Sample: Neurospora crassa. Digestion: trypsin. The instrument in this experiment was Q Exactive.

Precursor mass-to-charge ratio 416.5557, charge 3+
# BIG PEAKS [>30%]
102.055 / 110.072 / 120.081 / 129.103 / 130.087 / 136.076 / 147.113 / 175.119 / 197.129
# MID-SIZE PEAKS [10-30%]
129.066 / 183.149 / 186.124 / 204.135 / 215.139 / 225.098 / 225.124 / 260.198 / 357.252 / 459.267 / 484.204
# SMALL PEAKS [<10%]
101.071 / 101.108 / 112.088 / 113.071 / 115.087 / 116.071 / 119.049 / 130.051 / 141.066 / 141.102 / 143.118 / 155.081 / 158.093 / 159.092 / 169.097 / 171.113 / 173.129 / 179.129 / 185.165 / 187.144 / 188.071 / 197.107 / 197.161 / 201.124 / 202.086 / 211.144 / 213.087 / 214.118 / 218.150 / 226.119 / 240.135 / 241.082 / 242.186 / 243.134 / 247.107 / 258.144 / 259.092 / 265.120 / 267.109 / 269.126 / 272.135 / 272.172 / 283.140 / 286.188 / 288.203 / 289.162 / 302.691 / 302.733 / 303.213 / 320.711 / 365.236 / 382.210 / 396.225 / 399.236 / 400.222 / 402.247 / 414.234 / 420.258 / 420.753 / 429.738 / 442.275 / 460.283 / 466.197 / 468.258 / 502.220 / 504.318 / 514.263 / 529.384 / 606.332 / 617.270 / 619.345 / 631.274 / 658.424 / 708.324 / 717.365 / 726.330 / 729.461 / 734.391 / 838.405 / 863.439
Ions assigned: 129.10 -> y1-18 | 120.08 -> immonium F | 147.11 -> y1 | 130.09 -> y1-17 | 102.06 -> a1 | 357.25 -> y3 | 215.14 -> a2 | 260.20 -> y2 | 225.12 -> b2-18 | 179.13 -> y3(2+) | 504.32 -> y4 | 726.33 -> b6-18 | 619.35 -> y5 | 243.13 -> b2 | 101.11 -> immonium K | 242.19 -> y2-18 | 429.74 -> y7-18(2+)
Interpretation: ELEEKDFPLK
Chance of being right: 0.99
Bond coverage: 6 of 9
Source protein: Saccharopine dehydrogenase [NAD(+), L-lysine-forming] (lys-4, Q7SFX6)
Position in protein: 78-87
Species: Neurospora crassa